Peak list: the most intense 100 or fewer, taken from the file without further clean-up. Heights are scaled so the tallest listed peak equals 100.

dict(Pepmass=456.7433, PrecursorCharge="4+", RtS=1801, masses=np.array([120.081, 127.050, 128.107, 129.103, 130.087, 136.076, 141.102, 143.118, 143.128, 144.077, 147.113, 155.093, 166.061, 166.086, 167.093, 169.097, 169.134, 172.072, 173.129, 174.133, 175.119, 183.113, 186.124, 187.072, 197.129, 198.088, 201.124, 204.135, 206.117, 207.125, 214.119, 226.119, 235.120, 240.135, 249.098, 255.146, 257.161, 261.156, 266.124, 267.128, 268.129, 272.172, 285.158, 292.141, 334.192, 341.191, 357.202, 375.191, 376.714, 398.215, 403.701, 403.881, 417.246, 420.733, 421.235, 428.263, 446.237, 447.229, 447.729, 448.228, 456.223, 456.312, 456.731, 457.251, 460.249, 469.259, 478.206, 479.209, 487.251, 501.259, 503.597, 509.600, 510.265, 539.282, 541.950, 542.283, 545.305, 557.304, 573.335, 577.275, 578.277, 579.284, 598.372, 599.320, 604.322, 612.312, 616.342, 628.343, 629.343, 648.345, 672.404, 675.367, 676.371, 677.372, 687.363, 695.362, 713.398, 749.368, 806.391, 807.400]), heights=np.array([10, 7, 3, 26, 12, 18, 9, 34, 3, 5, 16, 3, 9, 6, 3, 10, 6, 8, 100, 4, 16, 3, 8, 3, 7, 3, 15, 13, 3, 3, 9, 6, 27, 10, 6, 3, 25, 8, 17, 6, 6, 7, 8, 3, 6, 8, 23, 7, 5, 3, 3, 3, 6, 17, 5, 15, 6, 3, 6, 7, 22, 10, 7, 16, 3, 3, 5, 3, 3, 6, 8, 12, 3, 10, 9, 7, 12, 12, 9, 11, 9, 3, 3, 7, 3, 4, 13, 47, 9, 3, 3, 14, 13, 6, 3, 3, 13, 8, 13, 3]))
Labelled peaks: 129.103 y1-H2O, 130.087 y1-NH3, 147.113 y1, 173.129 a2, 174.133 a2 13C, 183.113 b2-H2O, 186.124 y2-H2O, 201.124 b2, 204.135 y2, 375.191 y6++, 398.215 y3, 403.701 y7++, 448.228 internal PHVN, 509.600 y14+++, 539.282 y10++, 541.950 y15+++, 542.283 y15+++ 13C, 604.322 internal PHVNVG, 612.312 y5, 648.345 b6, 695.362 y13++, 749.368 y6, 806.391 y7, 807.400 y7 13C
First choice: SLPHVNVGTIGHVDH(+57.02)GK, 0.50; or SLPHVNVGTIGHVD(+57.02)HGK, 0.20
The doubt is over which residue is modified.

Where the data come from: Protein digestion was performed with trypsin. Setup: Q Exactive Plus, HCD.